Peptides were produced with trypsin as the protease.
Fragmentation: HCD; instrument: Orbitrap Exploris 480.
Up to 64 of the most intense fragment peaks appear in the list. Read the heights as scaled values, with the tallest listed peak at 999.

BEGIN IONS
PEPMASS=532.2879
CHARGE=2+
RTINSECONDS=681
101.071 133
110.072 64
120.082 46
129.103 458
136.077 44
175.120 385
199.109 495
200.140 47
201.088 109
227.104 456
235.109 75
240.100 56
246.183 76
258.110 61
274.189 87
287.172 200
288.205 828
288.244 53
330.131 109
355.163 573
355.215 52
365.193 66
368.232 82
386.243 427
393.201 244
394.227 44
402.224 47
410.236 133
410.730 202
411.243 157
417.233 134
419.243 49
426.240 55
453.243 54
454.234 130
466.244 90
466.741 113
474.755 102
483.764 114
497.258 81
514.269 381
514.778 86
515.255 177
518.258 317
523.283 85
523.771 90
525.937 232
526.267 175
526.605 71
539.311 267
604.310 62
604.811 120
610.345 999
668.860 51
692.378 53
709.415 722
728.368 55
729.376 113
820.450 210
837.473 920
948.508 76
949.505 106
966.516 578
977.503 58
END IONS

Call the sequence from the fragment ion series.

In neutral form, the 2+ precursor at m/z 532.2879 has a mass of 1062.561 Da.

The y-ion series, read from the C-terminus, with a start of 19.018 (water plus a proton):
y1 175.120: +156.102 = R
y2 274.189: +99.069 = V
y4 539.311: +265.122 = a gap that could be H + Q
y5 610.345: +71.034 = A
y6 709.415: +99.070 = V
y7 837.473: +128.058 = Q
y8 966.516: +129.043 = E
How far from the last y ion to MH+? 97.05 = P

b ions, from the N-terminus, starting at a proton (1.007):
b2 227.104: +226.097 = a gap that could be E + P
b3 355.163: +128.059 = Q
b4 454.234: +99.071 = V

Partial sequence: PEQVA<gap 265.122>VR.

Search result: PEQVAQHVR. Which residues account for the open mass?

265.122 Da is QH, whose residues add up to 265.117.
Its calculated mass is 1062.557 Da, and the precursor gives 1062.561.

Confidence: almost certain
Fragment annotation: y5 610.345, y7 837.473, y6 709.415, y8 966.516, b3 355.163, a2 199.109, b2 227.104, y1 175.120, y4 539.311, y7-NH3 820.450, y7-NH3^2 410.730, immonium Q 101.071, b4 454.234, y8^2 483.764, y8-H2O^2 474.755, precursor-NH3^2 523.771, y2 274.189, precursor-H2O^2 523.283, y8-H2O 948.508, internal-QHV 365.193, immonium H 110.072, internal-EQ 258.110, internal-EQ-H2O 240.100, a4 426.240, y6^2 355.215, y7^2 419.243, y3-NH3 394.227